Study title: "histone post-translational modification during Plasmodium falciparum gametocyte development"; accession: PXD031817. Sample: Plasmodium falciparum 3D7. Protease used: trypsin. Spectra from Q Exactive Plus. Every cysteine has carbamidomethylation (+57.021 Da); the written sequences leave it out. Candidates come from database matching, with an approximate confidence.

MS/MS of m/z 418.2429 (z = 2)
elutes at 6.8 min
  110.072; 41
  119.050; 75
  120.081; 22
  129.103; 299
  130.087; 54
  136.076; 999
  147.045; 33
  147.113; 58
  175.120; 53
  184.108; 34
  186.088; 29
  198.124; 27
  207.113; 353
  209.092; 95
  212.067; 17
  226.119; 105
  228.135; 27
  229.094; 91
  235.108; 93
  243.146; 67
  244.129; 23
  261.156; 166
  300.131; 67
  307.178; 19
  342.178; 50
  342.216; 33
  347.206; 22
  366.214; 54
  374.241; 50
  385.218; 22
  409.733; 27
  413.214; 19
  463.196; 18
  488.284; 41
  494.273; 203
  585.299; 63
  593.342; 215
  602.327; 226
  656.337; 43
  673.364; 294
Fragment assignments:
ion	m/z
imm. F	120.081
y1	175.120
b2-NH3	226.119
b2	243.146
b3	342.216
y3	347.206
p-NH3++	409.733
y4	494.273
y5	593.342
First choice: NKVFATR
P(correct): 0.95
Calculated mass: 834.4712 Da
Precursor mass error: +0.1 ppm
Bonds covered: 4 of 6
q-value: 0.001
Source protein: 40S ribosomal protein S4 (PF3D7_1105400, Q8IIU8)
Protein positions: 215-221
Observed mass: 834.471 Da
Stretches of unproven order: N1-K2, A5-T6